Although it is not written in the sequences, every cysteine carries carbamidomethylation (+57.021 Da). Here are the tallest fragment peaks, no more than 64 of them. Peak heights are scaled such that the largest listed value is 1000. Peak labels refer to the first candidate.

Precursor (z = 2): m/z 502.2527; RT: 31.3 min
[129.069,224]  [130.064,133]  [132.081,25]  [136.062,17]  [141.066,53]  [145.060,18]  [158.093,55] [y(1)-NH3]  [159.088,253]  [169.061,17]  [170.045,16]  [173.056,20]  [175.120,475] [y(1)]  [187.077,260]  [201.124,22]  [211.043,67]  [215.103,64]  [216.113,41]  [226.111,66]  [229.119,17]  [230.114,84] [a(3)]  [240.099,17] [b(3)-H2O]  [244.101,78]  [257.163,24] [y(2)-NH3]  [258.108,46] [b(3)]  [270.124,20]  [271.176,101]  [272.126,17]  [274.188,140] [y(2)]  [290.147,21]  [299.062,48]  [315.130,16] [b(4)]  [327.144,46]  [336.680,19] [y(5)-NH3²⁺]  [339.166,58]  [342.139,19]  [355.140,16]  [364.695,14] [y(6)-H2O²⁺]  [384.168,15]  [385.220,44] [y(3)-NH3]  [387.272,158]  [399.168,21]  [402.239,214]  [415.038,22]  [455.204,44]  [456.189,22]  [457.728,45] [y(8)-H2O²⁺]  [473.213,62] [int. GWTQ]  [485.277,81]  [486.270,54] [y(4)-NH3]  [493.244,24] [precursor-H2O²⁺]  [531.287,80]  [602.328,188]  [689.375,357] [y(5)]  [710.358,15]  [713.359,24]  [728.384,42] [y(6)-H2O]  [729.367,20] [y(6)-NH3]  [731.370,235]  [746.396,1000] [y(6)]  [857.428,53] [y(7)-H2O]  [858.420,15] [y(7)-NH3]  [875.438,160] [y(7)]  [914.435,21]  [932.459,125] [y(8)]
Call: AGEGWTQVR (prob. 0.99)
Modified residues: none; Molecular formula: C43H66N14O14; Calculated monoisotopic mass: 1002.4883 Da; Precursor error: +2.5 ppm; Bond coverage: 6 of 8; Source protein: Isoleucine--tRNA ligase (ileS, P0C123); Position in protein: 563-571

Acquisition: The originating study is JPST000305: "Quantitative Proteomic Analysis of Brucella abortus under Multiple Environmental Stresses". Sampled organism(s): Brucella abortus. Experimental condition: strain: 104-M; material: cells. The protease here was trypsin. Spectrometer: Q Exactive.